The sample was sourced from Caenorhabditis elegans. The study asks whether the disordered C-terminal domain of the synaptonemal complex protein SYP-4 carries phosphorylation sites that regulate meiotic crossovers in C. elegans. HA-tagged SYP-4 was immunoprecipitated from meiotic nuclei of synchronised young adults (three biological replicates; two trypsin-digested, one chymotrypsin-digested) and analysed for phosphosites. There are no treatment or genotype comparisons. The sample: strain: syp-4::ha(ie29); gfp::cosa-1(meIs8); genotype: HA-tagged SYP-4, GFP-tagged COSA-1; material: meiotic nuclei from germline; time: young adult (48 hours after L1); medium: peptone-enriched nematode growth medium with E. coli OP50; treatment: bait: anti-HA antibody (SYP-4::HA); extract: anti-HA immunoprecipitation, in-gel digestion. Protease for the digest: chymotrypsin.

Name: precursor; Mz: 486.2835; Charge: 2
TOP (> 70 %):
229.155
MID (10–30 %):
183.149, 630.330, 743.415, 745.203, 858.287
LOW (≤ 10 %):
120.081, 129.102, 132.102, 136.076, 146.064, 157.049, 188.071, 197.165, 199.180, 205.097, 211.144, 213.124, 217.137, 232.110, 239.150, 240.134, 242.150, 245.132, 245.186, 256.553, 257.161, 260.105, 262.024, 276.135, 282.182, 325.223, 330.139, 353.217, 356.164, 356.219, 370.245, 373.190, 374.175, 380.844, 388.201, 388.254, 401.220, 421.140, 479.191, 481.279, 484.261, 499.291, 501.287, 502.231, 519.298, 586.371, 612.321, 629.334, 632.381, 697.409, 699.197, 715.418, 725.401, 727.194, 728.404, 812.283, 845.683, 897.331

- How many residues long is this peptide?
  8 amino acid residues.

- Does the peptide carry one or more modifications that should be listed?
  No, none to report.

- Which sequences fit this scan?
  KQMLELPL (secure)

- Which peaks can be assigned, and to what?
  229.155 → y2
743.415 → b6
630.330 → b5
211.144 → y2-H2O
374.175 → internal MLE
501.287 → b4
715.418 → a6
612.321 → b5-H2O
257.161 → b2
240.134 → b2-NH3
245.132 → internal ML
356.219 → internal LEL
132.102 → y1
502.231 → internal QMLE
260.105 → internal QM
388.201 → b3
217.137 → internal ML-CO
725.401 → b6-H2O
373.190 → internal QML
484.261 → b4-NH3
356.164 → internal MLE-H2O
239.150 → b2-H2O
232.110 → internal QM-CO

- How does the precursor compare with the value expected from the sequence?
  Taking 486.2833 as the calculated m/z, the error equals +0.3 ppm.